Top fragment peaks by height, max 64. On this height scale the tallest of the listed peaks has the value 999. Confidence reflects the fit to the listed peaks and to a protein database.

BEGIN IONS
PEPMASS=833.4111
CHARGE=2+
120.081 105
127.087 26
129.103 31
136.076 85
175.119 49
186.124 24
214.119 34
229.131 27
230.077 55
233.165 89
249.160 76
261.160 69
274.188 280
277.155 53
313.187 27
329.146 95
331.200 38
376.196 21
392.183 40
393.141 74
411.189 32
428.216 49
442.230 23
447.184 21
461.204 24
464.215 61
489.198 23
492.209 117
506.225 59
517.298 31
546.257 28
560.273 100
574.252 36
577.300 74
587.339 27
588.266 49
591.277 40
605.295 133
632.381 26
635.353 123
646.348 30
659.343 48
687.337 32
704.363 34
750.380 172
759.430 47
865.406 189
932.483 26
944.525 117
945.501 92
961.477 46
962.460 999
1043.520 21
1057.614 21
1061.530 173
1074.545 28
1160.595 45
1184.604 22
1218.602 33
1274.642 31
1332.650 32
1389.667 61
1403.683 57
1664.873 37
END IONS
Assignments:
- imm F, 120.081
- imm Y, 136.076
- y1, 175.119
- int(NV-CO), 186.124
- int(NV), 214.119
- int(DN), 230.077
- a2, 249.160
- y2, 274.188
- b2, 277.155
- int(NVV), 313.187
- int(DNV), 329.146
- b3, 392.183
- int(YDN), 393.141
- int(DNVV), 428.216
- b4-NH3, 489.198
- int(YDNV), 492.209
- b4, 506.225
- int(PN[Deamidated]DVF), 574.252
- a5, 577.300
- b5-NH3, 588.266
- b5, 605.295
- y5, 635.353
- b6-NH3, 687.337
- b6, 704.363
- y6, 750.380
- y7, 865.406
- y8, 962.460
- y9-H2O, 1043.520
- y9, 1061.530
- y10, 1160.595
- y11, 1274.642
- y12, 1389.667
Interpretation: IYDNVVPN[Deamidated]DVFDVR (99%)
Modifications: deamidation on N8; Chemical formula: C75H112N18O25; Error: +1.8 ppm; Share of listed intensity explained: 72%; Backbone bonds with an ion: 10 of 13; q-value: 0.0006; Protein: Maltoporin (lamB, A0A2J7LM08); Residues: 190-203; Neutral mass: 1664.808 Da; Stretches of unproven order: I1-Y2, V10-D12

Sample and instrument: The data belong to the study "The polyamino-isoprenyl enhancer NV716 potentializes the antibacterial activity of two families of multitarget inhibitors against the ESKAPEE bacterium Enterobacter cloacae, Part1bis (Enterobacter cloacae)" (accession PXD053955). Sample organism: Enterobacter cloacae. The sample: strain: ATCC 23355; material: cell lysate; extract: streptavidin enrichment of click-labelled proteins. Proteins were cut into peptides with trypsin. For these measurements the instrument was Q Exactive Plus. These are deconvoluted peaks, so an ion of higher charge, the precursor included, can appear at its 1+ m/z.